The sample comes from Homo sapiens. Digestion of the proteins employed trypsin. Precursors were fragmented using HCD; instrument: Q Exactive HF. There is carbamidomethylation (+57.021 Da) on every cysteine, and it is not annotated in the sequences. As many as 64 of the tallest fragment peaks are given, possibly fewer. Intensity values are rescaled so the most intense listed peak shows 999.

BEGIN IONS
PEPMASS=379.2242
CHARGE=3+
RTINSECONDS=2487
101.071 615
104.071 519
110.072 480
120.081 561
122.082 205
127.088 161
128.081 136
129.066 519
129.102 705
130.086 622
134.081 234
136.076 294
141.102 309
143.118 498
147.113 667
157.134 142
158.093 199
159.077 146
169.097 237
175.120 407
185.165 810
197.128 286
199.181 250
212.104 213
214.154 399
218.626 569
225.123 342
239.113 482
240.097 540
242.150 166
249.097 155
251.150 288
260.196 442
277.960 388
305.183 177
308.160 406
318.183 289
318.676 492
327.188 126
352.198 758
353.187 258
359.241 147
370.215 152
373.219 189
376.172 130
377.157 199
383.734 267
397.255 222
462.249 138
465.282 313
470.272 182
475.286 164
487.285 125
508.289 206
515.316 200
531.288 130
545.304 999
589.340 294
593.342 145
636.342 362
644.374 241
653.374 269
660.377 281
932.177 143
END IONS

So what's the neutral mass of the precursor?
Result 1134.651 Da; calc: (m/z − 1.00728) × 3.

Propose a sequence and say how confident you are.
QQLLQQHIK (99%)

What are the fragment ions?
147.11  y1
260.20  y2
397.26  y3
653.37  y5
327.19  y5++
383.73  y6++
370.22  b3
129.10  y1-H2O
130.09  y1-NH3
508.29  y4-NH3
636.34  y5-NH3
318.68  y5-NH3++
239.11  b2-H2O
240.10  b2-NH3
352.20  b3-H2O
353.19  b3-NH3
465.28  b4-H2O
593.34  b5-H2O
101.07  a1
373.22  parent-H2O+++
110.07  immonium H

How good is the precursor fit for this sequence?
-0.2 ppm, based on a calculated m/z of 379.2243.

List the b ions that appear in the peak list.
b3.

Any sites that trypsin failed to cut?
It has none.